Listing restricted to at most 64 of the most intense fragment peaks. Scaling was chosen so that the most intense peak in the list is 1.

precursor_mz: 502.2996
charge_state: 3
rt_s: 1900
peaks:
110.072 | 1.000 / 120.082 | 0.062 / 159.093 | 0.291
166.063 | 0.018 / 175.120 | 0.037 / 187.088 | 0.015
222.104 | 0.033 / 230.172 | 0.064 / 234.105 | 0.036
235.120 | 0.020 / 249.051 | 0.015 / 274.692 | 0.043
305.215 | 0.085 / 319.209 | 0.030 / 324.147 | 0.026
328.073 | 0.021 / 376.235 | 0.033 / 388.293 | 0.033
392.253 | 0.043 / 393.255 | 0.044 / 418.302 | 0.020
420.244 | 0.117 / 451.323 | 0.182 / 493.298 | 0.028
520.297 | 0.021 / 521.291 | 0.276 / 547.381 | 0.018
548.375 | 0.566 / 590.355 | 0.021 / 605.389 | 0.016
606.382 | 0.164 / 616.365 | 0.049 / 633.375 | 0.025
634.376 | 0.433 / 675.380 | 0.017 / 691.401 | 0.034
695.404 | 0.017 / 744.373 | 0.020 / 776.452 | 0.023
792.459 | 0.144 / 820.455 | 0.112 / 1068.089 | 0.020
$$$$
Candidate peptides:
- [TMTpro]-DTLWHPK[TMTpro] (0.98)
Modified residues: a TMTpro tag on the N-terminus and a TMTpro tag on K7 | Explained intensity: 83% | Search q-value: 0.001 | Protein: Erbin (Erbin, Q80TH2) | Position in protein: 987-993 | Organism: Mus musculus | Observed mass: 1503.877 Da | Residues whose order the peaks leave open: none
Ion assignments:
- imm H, 110.072
- imm W, 159.093
- internal HP, 235.120
- y2++, 274.692
- intact tag, 305.215
- internal WH, 324.147
- b1, 420.244
- y1, 451.323
- a2, 493.298
- b2, 521.291
- y2, 548.375
- a3, 606.382
- b3-H2O, 616.365
- b3, 634.376
- a4, 792.459
- b4, 820.455

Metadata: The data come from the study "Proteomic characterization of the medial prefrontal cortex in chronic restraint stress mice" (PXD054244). Source organism: Mus musculus. Proteolysis was carried out with trypsin. Instrument used: Orbitrap Fusion Lumos.